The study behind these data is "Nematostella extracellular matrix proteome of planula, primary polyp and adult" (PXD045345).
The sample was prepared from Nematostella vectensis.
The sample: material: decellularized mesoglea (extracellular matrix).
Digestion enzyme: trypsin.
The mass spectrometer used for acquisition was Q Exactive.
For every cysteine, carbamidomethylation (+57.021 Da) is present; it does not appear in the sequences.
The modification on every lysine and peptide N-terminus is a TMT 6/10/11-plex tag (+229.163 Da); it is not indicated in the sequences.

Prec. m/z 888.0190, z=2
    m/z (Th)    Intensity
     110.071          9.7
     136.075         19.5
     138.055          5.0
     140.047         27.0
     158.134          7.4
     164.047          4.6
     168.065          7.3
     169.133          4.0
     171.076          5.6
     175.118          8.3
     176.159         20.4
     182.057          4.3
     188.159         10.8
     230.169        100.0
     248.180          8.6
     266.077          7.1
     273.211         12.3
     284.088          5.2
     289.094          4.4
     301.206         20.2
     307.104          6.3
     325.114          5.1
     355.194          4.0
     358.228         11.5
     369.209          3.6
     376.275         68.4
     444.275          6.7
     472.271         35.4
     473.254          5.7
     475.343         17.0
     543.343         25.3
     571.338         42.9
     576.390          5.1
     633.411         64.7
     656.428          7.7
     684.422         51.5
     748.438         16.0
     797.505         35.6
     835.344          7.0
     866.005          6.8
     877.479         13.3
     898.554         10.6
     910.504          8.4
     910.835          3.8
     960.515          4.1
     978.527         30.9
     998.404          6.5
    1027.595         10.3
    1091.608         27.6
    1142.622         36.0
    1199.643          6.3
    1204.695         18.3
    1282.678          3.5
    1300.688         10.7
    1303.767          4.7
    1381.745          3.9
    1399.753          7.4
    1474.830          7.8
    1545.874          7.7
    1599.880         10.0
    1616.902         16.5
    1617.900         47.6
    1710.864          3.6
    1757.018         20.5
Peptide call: AGNVLLTEDGTVK
Confidence: secure
Alternative assignments: none close
Formula: C72[13C]8H137N17[15N]2O25; Calculated monoisotopic mass: 1774.0242 Da; Precursor error: -0.4 ppm; Matched intensity: 69%; Backbone bonds with an ion: 12 of 12; Protein match: non-specific serine/threonine protein kinase (NEMVEDRAFT_v1g182331, A7RV75); Location: 153-165; Organism: Nematostella vectensis; Observed mass: 1774.023 Da
Ions assigned: 376.275 is y_1 | 475.343 is y_2 | 576.390 is y_3 | 633.411 is y_4 | 748.438 is y_5 | 877.479 is y_6 | 978.527 is y_7 | 1091.608 is y_8 | 1204.695 is y_9 | 1303.767 is y_10 | 1474.830 is y_12 | 301.206 is b_1 | 358.228 is b_2 | 472.271 is b_3 | 571.338 is b_4 | 684.422 is b_5 | 797.505 is b_6 | 898.554 is b_7 | 1027.595 is b_8 | 1142.622 is b_9 | 1199.643 is b_10 | 1300.688 is b_11 | 1399.753 is b_12 | 960.515 is y_7-H2O | 1282.678 is b_11-H2O | 1381.745 is b_12-H2O | 273.211 is a_1 | 444.275 is a_3 | 543.343 is a_4 | 656.428 is a_5 | 230.169 is tag ion